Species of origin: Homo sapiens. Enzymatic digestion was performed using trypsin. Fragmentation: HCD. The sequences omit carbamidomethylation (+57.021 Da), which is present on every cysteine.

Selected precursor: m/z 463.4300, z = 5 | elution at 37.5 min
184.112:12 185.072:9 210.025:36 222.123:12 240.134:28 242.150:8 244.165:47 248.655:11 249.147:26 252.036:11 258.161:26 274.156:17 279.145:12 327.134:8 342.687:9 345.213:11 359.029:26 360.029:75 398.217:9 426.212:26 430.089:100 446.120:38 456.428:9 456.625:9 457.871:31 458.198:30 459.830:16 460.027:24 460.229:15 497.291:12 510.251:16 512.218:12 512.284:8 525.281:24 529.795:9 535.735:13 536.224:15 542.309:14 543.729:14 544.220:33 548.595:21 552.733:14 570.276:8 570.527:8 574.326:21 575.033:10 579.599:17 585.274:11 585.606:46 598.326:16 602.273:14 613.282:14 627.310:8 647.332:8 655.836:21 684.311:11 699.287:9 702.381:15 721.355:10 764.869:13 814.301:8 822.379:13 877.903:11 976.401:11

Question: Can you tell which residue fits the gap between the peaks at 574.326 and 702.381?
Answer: Between the peaks lies a gap of 128.055, matching glutamine (Q), for which the residue mass is 128.059.

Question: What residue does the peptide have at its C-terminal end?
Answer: Lysine, K.

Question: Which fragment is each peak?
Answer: 222.123 b(3)++, 240.134 b(2)-NH3, 244.165 y(2), 279.145 y(5)-NH3++, 342.687 y(6)-H2O++, 345.213 y(3), 426.212 b(3)-NH3, 459.830 parent-H2O^5, 460.027 parent-NH3^5, 460.229 parent-NH3^5 isotope, 510.251 y(13)+++, 525.281 b(4)-NH3, 529.795 y(9)++, 542.309 b(4), 548.595 y(14)+++, 574.326 y(5), 598.326 y(10)++, 647.332 y(11)-NH3++, 655.836 y(11)++, 702.381 y(6), 721.355 y(12)++, 764.869 y(13)++, 822.379 y(14)++, 877.903 y(15)-NH3++

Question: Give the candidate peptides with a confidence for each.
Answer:
1. QKWVQDSMDHLDKQTQTPK (confident)